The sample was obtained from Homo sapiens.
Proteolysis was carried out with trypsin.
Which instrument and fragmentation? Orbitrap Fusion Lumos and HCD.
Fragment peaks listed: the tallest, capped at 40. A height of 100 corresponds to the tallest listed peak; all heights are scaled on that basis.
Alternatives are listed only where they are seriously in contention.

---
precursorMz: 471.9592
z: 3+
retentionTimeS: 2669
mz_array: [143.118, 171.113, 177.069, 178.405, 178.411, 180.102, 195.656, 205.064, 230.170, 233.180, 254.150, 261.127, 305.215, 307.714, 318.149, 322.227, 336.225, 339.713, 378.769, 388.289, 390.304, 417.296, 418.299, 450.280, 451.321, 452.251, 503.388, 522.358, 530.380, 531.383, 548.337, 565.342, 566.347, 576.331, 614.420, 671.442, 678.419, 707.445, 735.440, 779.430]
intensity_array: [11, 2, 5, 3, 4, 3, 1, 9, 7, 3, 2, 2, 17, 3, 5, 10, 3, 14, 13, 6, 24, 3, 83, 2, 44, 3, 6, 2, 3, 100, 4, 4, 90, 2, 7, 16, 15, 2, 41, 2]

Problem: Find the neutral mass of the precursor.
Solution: With 1.00728 as the proton mass, (m/z − 1.00728) × 3 = 1412.856 Da.

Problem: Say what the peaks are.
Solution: 451.321 y1, 566.347 y2, 418.299 b1, 531.383 b2, 678.419 b3, 735.440 b4, 548.337 y2-H2O, 614.420 b3-CH4SO, 671.442 b4-CH4SO, 390.304 a1, 503.388 a2, 707.445 a4, 143.118 internal GL-CO, 171.113 internal GL, 177.069 internal M(+15.99)G-CO, 205.064 internal M(+15.99)G, 261.127 internal IM(+15.99), 318.149 internal IM(+15.99)G, 305.215 cleaved tag

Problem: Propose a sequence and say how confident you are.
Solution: {"(+304.21)-IIM(+15.99)GLDK(+304.21)": 0.99}

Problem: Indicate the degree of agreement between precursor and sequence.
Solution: Referenced to the computed m/z of 471.9592, the error is 0.0 ppm.

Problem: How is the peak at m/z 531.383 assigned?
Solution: The ion at m/z 531.383 is b2, corresponding to the first 2 residues (II), charge 1+.